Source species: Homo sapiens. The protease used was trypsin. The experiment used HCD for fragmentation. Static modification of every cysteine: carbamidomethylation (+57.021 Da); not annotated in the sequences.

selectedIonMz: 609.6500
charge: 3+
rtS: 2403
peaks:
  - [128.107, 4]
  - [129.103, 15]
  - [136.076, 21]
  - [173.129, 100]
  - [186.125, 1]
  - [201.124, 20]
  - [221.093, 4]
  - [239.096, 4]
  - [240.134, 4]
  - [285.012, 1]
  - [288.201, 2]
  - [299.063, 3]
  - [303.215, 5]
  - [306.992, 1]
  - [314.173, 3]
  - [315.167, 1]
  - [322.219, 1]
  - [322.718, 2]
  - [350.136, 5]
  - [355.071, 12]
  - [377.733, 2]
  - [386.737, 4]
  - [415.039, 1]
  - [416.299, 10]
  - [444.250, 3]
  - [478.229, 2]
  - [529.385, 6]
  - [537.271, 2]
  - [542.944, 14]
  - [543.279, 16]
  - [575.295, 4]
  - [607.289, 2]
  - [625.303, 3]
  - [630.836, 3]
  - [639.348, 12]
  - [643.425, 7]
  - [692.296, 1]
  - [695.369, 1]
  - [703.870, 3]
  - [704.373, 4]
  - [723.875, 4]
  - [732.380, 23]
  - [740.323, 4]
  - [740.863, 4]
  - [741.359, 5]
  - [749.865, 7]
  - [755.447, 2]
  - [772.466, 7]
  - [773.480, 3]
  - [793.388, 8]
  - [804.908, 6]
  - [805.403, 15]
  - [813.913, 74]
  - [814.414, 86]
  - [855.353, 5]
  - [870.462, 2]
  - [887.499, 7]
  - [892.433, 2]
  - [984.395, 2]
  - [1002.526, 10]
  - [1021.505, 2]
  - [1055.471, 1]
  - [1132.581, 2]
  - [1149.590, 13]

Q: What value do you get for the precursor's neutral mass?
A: A neutral mass of 1825.928 Da follows from (m/z − 1.00728) × 3.

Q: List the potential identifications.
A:
  SIYGEKFDDENLIRK	high, 99%

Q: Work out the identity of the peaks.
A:
y2: 303.215
y3: 416.299
y4: 529.385
y5: 643.425
y5++: 322.219
y6: 772.466
y6++: 386.737
y7: 887.499
y7++: 444.250
y8: 1002.526
y9: 1149.590
y9++: 575.295
y10++: 639.348
y11++: 703.870
y12++: 732.380
y13++: 813.913
y13+++: 542.944
y14++: 870.462
b2: 201.124
b9: 1055.471
y1-H2O: 129.103
y6-NH3: 755.447
y6-H2O++: 377.733
y9-NH3: 1132.581
y10-NH3++: 630.836
y12-NH3++: 723.875
y13-H2O++: 804.908
y13-NH3++: 805.403
a2: 173.129
int YG: 221.093
int GEK: 315.167
int YGE: 350.136
int YGEK: 478.229
immonium Y: 136.076
y13+++ isotope: 543.279
y11++ isotope: 704.373
y13++ isotope: 814.414